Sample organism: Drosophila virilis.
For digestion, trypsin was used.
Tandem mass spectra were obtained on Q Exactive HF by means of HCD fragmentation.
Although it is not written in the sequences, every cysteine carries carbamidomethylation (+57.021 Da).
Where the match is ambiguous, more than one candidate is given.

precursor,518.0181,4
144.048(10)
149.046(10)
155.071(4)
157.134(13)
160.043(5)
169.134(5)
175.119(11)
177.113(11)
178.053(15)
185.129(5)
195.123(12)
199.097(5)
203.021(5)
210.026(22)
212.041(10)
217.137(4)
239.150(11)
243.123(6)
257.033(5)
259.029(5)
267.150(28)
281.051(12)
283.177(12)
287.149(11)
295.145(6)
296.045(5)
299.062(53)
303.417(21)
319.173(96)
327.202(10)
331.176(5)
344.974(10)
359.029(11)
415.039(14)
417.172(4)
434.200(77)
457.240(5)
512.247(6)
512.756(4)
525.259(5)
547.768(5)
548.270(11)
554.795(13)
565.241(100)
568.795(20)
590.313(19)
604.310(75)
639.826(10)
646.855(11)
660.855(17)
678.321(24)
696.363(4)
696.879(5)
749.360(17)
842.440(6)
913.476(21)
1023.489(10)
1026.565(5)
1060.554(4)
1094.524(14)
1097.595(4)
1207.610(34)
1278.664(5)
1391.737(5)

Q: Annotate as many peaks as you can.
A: 565.241 [y5], 319.173 [y3], 434.200 [y4], 604.310 [b10²⁺], 1207.610 [b10], 267.150 [a2], 678.321 [y6], 568.795 [b9²⁺], 749.360 [y7], 660.855 [b11²⁺], 157.134 [LA-CO internal], 175.119 [y1], 1023.489 [b8], 295.145 [b2], 512.247 [b8²⁺], 1391.737 [b12], 185.129 [LA internal], 696.363 [b12²⁺], 417.172 [y4-NH3]

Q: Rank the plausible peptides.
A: FFKERDAELAIALMDGSR
Estimated confidence: 99%